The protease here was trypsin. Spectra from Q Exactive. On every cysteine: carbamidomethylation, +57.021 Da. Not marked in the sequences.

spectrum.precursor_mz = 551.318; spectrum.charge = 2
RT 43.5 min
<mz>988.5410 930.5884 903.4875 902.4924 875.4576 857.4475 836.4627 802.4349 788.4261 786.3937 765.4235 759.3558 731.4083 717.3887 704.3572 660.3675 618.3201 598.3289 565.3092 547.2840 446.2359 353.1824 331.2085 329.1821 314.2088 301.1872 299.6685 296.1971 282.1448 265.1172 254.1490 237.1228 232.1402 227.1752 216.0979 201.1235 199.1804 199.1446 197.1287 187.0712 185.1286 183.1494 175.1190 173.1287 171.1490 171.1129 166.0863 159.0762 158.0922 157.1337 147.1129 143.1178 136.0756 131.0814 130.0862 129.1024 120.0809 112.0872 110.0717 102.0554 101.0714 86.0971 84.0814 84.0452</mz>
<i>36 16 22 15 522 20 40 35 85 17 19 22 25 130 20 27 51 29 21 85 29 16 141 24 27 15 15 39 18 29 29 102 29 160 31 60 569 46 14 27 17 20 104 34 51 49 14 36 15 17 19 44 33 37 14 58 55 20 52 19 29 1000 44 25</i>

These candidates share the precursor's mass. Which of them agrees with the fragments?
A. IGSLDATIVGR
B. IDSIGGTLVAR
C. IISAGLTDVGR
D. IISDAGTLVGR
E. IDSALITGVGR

Which one? C, IISAGLTDVGR. Looking at matched b and y ions, we get 6 for A, 2 for B, 12 for C, 8 for D and 4 for E.

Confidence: very strong, 99%
Explained peaks:
86.10: L/I immonium
112.09: R-NH3 immonium
131.08: int(SA-CO)
143.12: int(GL-CO)
158.09: y1-NH3
159.08: int(SA)
171.11: int(GL)
173.13: int(IS-CO)
175.12: y1
199.18: a2
201.12: int(IS)
216.10: int(SAG)
227.18: b2
232.14: y2
296.20: b3-H2O
314.21: b3
329.18: int(ISAG)
331.21: y3
446.24: y4
547.28: y5
660.37: y6
717.39: y7
788.43: y8
857.45: y9-H2O
875.46: y9
988.54: y10